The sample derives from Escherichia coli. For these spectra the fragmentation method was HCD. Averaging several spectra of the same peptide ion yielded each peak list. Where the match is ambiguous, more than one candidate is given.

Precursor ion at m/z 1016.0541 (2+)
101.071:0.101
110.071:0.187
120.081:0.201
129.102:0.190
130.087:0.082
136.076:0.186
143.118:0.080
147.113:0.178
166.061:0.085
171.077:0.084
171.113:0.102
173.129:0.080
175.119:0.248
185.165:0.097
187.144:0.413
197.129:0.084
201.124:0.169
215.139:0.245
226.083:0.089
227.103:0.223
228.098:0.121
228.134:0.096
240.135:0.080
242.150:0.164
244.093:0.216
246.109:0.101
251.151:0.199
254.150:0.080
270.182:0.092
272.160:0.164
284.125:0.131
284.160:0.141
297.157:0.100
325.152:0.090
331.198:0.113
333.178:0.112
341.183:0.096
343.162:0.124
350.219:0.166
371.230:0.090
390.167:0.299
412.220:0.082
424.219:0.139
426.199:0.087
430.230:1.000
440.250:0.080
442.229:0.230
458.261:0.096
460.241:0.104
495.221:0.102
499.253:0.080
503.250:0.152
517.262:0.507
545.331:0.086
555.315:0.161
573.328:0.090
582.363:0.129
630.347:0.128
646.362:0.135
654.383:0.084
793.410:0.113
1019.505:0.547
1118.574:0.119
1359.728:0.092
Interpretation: TLSTGLVIQVPEYLSPGEK
Match confidence: 0.99
Modifications: none
Formula: C92H151N21O30
Bonds covered: 12 of 18
Protein match: Elongation factor P-like protein (yeiP, P0A6N8)
Taxon: Escherichia coli
Order taken from the database: T1-L2, S3-G5, I8-Q9, P11-E12, G17-E18
Labelled peaks:
101.071:0.101 [Q immonium]
110.071:0.187 [?]
120.081:0.201 [?]
129.102:0.190 [y1-H2O+]
130.087:0.082 [y1-NH3+]
136.076:0.186 [Y immonium]
143.118:0.080 [GL-CO internal]
147.113:0.178 [y1+]
166.061:0.085 [?]
171.077:0.084 [?]
171.113:0.102 [GL internal]
173.129:0.080 [LS-CO internal]
175.119:0.248 [?]
185.165:0.097 [?]
187.144:0.413 [a2+]
197.129:0.084 [b2-H2O+]
201.124:0.169 [LS internal]
215.139:0.245 [b2+]
226.083:0.089 [?]
227.103:0.223 [PE internal]
228.098:0.121 [STG-H2O internal]
228.134:0.096 [QV internal]
240.135:0.080 [?]
242.150:0.164 [IQ internal]
244.093:0.216 [?]
246.109:0.101 [STG internal]
251.151:0.199 [?]
254.150:0.080 [TGL-H2O internal]
270.182:0.092 [GLV internal]
272.160:0.164 [TGL internal]
284.125:0.131 [PGE internal]
284.160:0.141 [b3-H2O+]
297.157:0.100 [?]
325.152:0.090 [?]
331.198:0.113 [?]
333.178:0.112 [y3+]
341.183:0.096 [?]
343.162:0.124 [?]
350.219:0.166 [?]
371.230:0.090 [TGLV internal]
390.167:0.299 [PEY internal]
412.220:0.082 [y4-H2O+]
424.219:0.139 [?]
426.199:0.087 [?]
430.230:1.000 [y4+]
440.250:0.080 [?]
442.229:0.230 [b5-H2O+]
458.261:0.096 [?]
460.241:0.104 [b5+]
495.221:0.102 [?]
499.253:0.080 [y5-H2O+]
503.250:0.152 [PEYL internal]
517.262:0.507 [y5+]
545.331:0.086 [a6+]
555.315:0.161 [b6-H2O+]
573.328:0.090 [b6+]
582.363:0.129 [?]
630.347:0.128 [y6+]
646.362:0.135 [?]
654.383:0.084 [b7-H2O+]
793.410:0.113 [y7+]
1019.505:0.547 [y9+]
1118.574:0.119 [y10+]
1359.728:0.092 [y12+]